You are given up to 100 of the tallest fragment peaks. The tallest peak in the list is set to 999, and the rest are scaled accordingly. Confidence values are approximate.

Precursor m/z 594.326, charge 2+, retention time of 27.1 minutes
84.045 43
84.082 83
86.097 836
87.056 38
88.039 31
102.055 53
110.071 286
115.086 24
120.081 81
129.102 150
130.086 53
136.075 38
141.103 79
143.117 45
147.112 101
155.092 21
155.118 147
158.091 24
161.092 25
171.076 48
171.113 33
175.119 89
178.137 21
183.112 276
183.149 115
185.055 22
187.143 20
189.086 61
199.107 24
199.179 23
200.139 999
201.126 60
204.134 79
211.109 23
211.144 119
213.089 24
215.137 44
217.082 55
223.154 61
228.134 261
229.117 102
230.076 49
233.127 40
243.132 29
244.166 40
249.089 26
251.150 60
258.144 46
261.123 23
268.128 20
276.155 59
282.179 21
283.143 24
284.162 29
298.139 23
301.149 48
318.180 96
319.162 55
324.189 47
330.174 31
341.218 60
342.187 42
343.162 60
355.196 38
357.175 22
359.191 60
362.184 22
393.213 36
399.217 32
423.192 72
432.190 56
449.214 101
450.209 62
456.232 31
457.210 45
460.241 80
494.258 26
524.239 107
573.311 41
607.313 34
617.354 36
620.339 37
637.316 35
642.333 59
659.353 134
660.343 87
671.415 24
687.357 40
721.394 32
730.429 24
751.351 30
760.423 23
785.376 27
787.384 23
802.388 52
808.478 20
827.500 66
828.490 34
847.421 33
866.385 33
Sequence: NILSTPIMNGK (prob. 0.99)
Molecular formula: C51H90N14O16S; Calculated mass: 1186.6380 Da; Bonds covered: 7 of 10; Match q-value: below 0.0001; Precursor neutral mass: 1186.637 Da; Stretches of unproven order: N1-I2, S4-T5, P6-I7
Assignments: Imm-K-NH3 at 84.082, Imm-L/I at 86.097, a1 at 87.056, y1-H2O at 129.102, y1-NH3 at 130.086, y1 at 147.112, internal ST-CO at 161.092, internal ST-H2O at 171.076, internal TP-CO at 171.113, internal PI-CO at 183.149, internal ST at 189.086, internal TP at 199.107, a2 at 200.139, y2 at 204.134, b2-NH3 at 211.109, internal PI at 211.144, b2 at 228.134, y3-NH3 at 301.149, y3 at 318.180, b3-NH3 at 324.189, y6^2 at 330.174, b3 at 341.218, y4-NH3 at 432.190, y4 at 449.214, y6-NH3 at 642.333, y6 at 659.353, y8 at 847.421

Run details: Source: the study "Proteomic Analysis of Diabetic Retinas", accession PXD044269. Organism of origin: Mus musculus. The sample: strain: C57BL/6J; material: retina; extract: global proteome (no glycan enrichment). Proteins were cut into peptides with trypsin. How were the spectra acquired? On LTQ Orbitrap Velos, using HCD.